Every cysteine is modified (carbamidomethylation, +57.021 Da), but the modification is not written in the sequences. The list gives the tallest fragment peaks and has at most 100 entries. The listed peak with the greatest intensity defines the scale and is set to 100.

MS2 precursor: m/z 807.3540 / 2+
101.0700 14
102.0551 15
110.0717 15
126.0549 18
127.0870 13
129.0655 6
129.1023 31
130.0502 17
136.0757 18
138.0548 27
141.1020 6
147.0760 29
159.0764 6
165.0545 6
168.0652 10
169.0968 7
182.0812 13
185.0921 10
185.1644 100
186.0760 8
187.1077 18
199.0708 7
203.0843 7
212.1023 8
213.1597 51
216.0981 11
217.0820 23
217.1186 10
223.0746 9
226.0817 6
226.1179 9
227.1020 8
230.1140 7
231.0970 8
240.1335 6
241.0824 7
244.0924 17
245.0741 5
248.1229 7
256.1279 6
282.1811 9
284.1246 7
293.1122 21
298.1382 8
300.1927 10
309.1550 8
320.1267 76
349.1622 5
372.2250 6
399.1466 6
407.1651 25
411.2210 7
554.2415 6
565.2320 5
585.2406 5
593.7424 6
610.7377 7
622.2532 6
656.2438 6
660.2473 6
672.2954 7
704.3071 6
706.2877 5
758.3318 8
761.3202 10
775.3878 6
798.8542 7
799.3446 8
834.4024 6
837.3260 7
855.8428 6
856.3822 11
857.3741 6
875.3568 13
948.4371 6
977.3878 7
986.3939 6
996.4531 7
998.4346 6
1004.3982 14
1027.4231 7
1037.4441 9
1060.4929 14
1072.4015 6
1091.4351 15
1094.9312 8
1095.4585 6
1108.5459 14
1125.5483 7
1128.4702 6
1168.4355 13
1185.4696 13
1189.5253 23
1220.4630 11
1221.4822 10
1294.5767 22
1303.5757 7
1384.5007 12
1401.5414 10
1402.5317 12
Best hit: LVSEPNHGPEENEY 0.99
Modifications: none
Precursor mass error: -4.4 ppm
Explained intensity: 31%
Backbone bonds with an ion: 9 of 13
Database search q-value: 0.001
Protein: Mitochondrial antiviral-signaling protein (Mavs, Q8VCF0)
Location: 423-436
Organism: Mus musculus
Measured neutral mass: 1612.693 Da
Fragment assignments: {"y1": 182.0812, "y7": 837.3260, "y10": 1185.4696, "y12": 1401.5414, "b2": 213.1597, "b3": 300.1927, "b8": 834.4024, "b10": 1060.4929, "b11": 1189.5253, "b12": 1303.5757, "y2-H2O": 293.1122, "y10-NH3": 1168.4355, "y12-NH3": 1384.5007, "b3-H2O": 282.1811, "b4-H2O": 411.2210, "a2": 185.1644, "precursor-NH3²⁺": 798.8542, "Imm-E": 102.0551, "Imm-H": 110.0717, "Imm-Y": 136.0757}

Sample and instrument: The specimen is from Mus musculus. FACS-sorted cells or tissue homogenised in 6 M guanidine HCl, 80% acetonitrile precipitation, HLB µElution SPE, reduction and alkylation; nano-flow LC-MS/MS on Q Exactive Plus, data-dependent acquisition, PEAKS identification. No enzymatic digestion preceded the measurement of these peptides.